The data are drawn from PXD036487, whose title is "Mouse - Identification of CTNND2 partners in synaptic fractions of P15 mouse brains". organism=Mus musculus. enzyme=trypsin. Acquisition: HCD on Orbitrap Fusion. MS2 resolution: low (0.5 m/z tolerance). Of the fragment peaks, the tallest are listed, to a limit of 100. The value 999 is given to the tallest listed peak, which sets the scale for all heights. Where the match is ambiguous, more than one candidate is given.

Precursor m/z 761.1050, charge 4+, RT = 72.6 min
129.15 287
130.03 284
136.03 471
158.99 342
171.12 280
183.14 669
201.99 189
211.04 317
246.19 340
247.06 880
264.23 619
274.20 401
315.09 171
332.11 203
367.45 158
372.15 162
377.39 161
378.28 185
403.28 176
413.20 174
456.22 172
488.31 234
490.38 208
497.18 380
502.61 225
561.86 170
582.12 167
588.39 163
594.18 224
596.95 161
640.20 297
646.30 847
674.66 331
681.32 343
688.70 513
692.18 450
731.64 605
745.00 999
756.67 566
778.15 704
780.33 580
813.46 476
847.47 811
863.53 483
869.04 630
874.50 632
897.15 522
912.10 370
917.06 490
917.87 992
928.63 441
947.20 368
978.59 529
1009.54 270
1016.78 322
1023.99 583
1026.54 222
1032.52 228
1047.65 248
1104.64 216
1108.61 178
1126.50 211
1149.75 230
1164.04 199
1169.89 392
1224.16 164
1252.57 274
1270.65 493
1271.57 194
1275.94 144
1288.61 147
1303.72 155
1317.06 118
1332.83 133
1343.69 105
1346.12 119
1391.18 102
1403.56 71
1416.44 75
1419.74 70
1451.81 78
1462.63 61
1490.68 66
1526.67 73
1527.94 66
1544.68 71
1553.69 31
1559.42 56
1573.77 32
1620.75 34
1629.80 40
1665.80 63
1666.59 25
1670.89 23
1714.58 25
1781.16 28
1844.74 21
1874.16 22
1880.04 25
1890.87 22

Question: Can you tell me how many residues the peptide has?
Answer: Length: 25 residues.

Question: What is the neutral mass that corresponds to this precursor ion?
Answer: The value is 3040.391 Da, the product of (m/z − 1.00728) and 4.

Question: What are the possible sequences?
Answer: QYPLSDYRQPQDFDYFTVDMEKGAK
Est. probability: 0.99
Not ruled out: none in contention

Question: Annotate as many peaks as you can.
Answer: 129.15 y1-H2O | 136.03 immonium Y | 201.99 y4²⁺ | 264.23 a2 | 274.20 b2-H2O | 332.11 y6²⁺ | 372.15 b3-NH3 | 403.28 y4 | 756.67 p-H2O⁴⁺ | 778.15 y7 | 780.33 y19³⁺ | 847.47 y21³⁺ | 897.15 y15²⁺ | 917.87 y23³⁺ | 978.59 y9 | 1032.52 b16²⁺ | 1108.61 y10-NH3 | 1169.89 y19²⁺ | 1270.65 y21²⁺ | 1288.61 y11 | 1403.56 y12 | 1620.75 b13-H2O | 1665.80 y14 | 1890.87 y16

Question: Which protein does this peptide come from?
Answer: Membrane-associated guanylate kinase, WW and PDZ domain-containing protein 2 (Magi2, Q9WVQ1), residues 1123 to 1147 (shared; other genes: 1).

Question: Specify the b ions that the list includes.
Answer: b16.

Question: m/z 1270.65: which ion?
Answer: The ion observed at m/z 1270.65 is y21²⁺. It represents the last 21 residues (SDYRQPQDFDYFTVDMEKGAK), charge 2+.